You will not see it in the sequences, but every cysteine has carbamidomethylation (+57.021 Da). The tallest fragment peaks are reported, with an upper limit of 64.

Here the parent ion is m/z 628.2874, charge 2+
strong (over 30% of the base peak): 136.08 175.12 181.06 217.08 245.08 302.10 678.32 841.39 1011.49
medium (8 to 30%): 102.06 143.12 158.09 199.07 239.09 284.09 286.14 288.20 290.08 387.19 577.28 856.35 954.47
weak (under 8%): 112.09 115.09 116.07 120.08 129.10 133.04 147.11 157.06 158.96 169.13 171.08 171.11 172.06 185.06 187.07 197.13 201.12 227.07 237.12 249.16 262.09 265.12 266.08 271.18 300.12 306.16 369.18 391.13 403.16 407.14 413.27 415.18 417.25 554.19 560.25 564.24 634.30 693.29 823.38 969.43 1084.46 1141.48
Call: DEGLYTCELR, 0.99
Chemical formula: C52H82N14O20S | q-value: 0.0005 | From protein: Thy-1 membrane glycoprotein (THY1, A0A9L0TJ45) | Measured neutral mass: 1254.560 Da
Ion assignments: 102.06 is immonium E; 112.09 is immonium R-17; 133.04 is immonium C(cam); 136.08 is immonium Y; 143.12 is int GL-28; 158.09 is y1-17; 171.11 is int GL; 175.12 is y1; 187.07 is int EG; 217.08 is a2; 227.07 is b2-18; 237.12 is int YT-28; 245.08 is b2; 262.09 is int TC; 265.12 is int YT; 271.18 is y2-17; 284.09 is b3-18; 288.20 is y2; 290.08 is int CE; 302.10 is b3; 387.19 is a4; 391.13 is int TCE; 403.16 is int CEL; 415.18 is b4; 417.25 is y3; 554.19 is int YTCE; 560.25 is y4-17; 577.28 is y4; 678.32 is y5; 823.38 is y6-18; 841.39 is y6; 954.47 is y7; 1011.49 is y8

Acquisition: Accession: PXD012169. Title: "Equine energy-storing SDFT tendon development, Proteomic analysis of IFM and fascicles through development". The material is from Equus caballus. Conditions of this sample: material: superficial digital flexor tendon interfascicular matrix; time: foetus (6-9 months gestation). Digestion was done with trypsin. Instrument of acquisition: Q Exactive.